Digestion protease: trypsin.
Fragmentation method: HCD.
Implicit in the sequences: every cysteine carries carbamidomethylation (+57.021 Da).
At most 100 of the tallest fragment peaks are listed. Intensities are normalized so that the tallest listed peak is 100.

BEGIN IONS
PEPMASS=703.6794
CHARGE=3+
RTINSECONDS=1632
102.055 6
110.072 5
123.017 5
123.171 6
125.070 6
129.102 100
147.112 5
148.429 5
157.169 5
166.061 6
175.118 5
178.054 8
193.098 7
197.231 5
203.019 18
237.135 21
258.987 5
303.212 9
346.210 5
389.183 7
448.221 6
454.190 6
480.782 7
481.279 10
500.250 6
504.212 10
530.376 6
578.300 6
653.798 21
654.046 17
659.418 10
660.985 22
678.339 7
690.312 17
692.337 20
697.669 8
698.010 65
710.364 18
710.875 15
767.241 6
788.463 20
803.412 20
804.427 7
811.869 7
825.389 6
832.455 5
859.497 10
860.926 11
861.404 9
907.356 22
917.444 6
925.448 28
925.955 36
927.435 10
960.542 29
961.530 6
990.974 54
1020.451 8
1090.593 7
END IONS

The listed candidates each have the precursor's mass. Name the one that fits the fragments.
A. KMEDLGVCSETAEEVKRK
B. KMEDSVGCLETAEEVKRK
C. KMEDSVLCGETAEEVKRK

Chosen: B (KMEDSVGCLETAEEVKRK). How many b and y ions match? 15 for A, 19 for B and 17 for C.

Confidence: firm, 99%
Identified fragments: [(102.055, "E immonium"), (129.102, "y1-H2O"), (147.112, "y1"), (303.212, "y2"), (389.183, "b3"), (454.190, "b8++"), (480.782, "y8++"), (504.212, "b4"), (530.376, "y4"), (659.418, "y5"), (660.985, "y17+++"), (690.312, "b6"), (697.669, "precursor-H2O+++"), (698.010, "precursor-NH3+++"), (710.364, "y12++"), (788.463, "y6"), (803.412, "y14++"), (859.497, "y7"), (860.926, "y15++"), (907.356, "b8"), (925.448, "y16++"), (925.955, "y16++ isotope"), (960.542, "y8"), (990.974, "y17++"), (1020.451, "b9")]